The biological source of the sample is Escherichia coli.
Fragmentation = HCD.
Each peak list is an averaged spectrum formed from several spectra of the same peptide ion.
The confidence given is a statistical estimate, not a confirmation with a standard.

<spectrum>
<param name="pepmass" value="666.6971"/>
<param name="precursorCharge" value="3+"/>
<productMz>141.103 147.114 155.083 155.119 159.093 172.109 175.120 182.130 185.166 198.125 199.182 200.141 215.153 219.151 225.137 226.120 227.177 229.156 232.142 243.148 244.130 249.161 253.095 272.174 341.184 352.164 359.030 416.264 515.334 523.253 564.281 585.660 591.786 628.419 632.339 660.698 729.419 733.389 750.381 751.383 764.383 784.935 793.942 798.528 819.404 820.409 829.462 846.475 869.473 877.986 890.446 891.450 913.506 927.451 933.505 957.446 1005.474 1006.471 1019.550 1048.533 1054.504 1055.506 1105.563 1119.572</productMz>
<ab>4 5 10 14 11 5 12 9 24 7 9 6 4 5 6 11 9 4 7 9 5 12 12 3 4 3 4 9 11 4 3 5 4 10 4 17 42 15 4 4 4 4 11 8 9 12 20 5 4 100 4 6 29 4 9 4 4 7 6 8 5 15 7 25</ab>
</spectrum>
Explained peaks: y1 at 175.120 | b2-18 at 226.120 | y2 at 232.142 | b2 at 244.130 | b3 at 341.184 | y4 at 416.264 | y5 at 515.334 | b5-18 at 523.253 | y16(3+) at 585.660 | b10-18(2+) at 591.786 | y6 at 628.419 | prec-18(3+) at 660.698 | y13(2+) at 729.419 | y14-18(2+) at 784.935 | y14(2+) at 793.942 | y8 at 798.528 | y15(2+) at 829.462 | y16-17(2+) at 869.473 | y16(2+) at 877.986 | y17(2+) at 913.506
First choice: K(co2)APAEPQRYDAVLVAIGR, 0.99
Calculated mass: 1997.0694 Da
Share of listed intensity explained: 49%
Bond coverage: 11 of 17
Protein match: Dihydrolipoyl dehydrogenase (lpdA, P0A9P0)
Residues: 256-273
Protein's organism: Escherichia coli
Stretches of unproven order: P6-D10, A11-V12, A15-I16